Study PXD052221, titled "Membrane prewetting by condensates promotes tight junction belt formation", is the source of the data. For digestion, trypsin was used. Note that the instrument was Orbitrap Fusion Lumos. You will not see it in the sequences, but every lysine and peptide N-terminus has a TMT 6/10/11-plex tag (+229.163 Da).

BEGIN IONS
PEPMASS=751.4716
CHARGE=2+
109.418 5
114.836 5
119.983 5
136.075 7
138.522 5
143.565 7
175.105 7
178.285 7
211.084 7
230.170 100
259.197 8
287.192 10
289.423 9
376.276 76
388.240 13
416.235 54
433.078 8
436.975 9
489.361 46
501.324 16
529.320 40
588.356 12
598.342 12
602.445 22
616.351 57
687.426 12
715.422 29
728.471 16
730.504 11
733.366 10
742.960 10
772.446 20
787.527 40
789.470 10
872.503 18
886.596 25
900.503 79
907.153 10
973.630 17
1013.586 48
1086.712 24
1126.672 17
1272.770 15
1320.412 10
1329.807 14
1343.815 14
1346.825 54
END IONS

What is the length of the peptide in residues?
The peptide has 10 residues.

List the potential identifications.
  GELSVGQLLK [99%]

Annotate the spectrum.
m/z 230.17: cleaved tag
m/z 259.20: a1
m/z 287.19: b1
m/z 376.28: y1
m/z 388.24: a2
m/z 416.24: b2
m/z 489.36: y2
m/z 501.32: a3
m/z 529.32: b3
m/z 588.36: a4
m/z 598.34: b4-H2O
m/z 602.45: y3
m/z 616.35: b4
m/z 687.43: a5
m/z 715.42: b5
m/z 730.50: y4
m/z 742.96: prec-NH3 2+
m/z 772.45: b6
m/z 787.53: y5
m/z 872.50: a7
m/z 886.60: y6
m/z 900.50: b7
m/z 973.63: y7
m/z 1013.59: b8
m/z 1086.71: y8
m/z 1126.67: b9

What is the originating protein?
Acyl-coenzyme A thioesterase 11 (ACOT11, A0A8C0M745), residues 63 to 72.

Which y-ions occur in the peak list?
y1, y2, y3, y4, y5, y6, y7 and y8.